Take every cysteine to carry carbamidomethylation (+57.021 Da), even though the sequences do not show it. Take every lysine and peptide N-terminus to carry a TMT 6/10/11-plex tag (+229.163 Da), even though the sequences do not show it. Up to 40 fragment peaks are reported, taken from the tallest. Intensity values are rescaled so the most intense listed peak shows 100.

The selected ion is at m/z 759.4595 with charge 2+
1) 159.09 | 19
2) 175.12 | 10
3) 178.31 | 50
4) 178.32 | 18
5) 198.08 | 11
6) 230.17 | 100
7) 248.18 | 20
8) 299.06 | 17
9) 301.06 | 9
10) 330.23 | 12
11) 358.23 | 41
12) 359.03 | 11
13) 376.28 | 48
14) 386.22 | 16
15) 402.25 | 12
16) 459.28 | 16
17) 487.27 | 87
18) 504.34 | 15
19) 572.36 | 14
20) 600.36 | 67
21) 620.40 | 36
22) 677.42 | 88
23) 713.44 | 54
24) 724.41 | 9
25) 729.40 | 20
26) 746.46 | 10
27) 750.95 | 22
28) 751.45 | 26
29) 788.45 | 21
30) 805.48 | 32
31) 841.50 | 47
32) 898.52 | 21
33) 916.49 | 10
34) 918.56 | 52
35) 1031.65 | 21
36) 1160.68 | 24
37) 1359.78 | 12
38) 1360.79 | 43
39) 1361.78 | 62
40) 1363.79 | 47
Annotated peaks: 376.28 [y(1) +K] | 620.40 [y(3) +PF] | 677.42 [y(4) +G] | 805.48 [y(5) +Q] | 918.56 [y(6) +L] | 1031.65 [y(7) +I] | 1160.68 [y(8) +E] | 358.23 [b(1) +Q] | 487.27 [b(2) +E] | 600.36 [b(3) +I] | 713.44 [b(4) +L] | 841.50 [b(5) +Q] | 898.52 [b(6) +G] | 788.45 [y(5)-NH3] | 330.23 [a(1)] | 459.28 [a(2)] | 572.36 [a(3)] | 750.95 [precursor-NH3²⁺] | 230.17 [cleaved tag] | 751.45 [precursor-NH3²⁺ iso1]
Suggested sequence: QEILQGPFK
Est. probability: 99%
Mods: only the fixed ones
Calculated monoisotopic mass: 1516.9019 Da
Precursor mass error: +1.7 ppm
Explained intensity: 66%
Bonds covered: 7 of 8
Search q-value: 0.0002
Measured neutral mass: 1516.904 Da
Order not fixed by the main ion series: P7-F8

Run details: The specimen is from Arabidopsis thaliana. The study asks how the phytochromobilin synthase gene HY2 takes part in the salt stress response of Arabidopsis. Seedlings of wild type (Col-4) and the hy2 mutant were treated with 200 mM NaCl or water (mock) for 5 h. Proteins were compared by TMT6-labelled quantitative proteomics with peptide pre-fractionation. Sample details: strain: Col-4; material: seedlings; genotype: wild type; medium: half-strength Murashige and Skoog, 1% sucrose, agar; fraction: 5. The proteins were cleaved with trypsin. Setup: Orbitrap Fusion Lumos, HCD.